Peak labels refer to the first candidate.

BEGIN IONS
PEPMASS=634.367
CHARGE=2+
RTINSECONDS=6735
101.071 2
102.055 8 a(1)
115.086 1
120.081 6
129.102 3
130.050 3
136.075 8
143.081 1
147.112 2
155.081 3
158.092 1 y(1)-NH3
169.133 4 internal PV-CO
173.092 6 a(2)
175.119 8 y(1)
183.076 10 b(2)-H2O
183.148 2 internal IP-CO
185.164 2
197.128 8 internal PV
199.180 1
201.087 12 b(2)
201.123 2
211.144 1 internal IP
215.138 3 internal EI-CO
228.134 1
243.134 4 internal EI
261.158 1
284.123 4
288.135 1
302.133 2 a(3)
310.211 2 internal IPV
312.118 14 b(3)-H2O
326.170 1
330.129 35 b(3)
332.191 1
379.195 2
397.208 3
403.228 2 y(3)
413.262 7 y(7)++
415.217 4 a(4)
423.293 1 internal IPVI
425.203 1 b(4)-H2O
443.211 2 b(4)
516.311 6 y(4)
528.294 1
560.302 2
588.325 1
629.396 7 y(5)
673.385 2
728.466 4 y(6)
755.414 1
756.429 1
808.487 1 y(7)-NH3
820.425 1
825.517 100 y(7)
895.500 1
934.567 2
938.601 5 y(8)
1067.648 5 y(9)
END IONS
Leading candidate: EAEIPVILLDR
Conf.: 0.99
PTMs: none | Molecular formula: C57H98N14O18 | Calculated mass: 1266.7184 Da | Share of listed intensity explained: 81% | Backbone bonds with an ion: 8 of 10 | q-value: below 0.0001 | Measured neutral mass: 1266.719 Da | Order not shown by the fragments: E1-A2, L9-D10

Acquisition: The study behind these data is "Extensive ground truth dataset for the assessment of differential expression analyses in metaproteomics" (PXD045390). Digestion of the proteins employed trypsin. Precursors were fragmented using HCD; instrument: Orbitrap Exploris 480.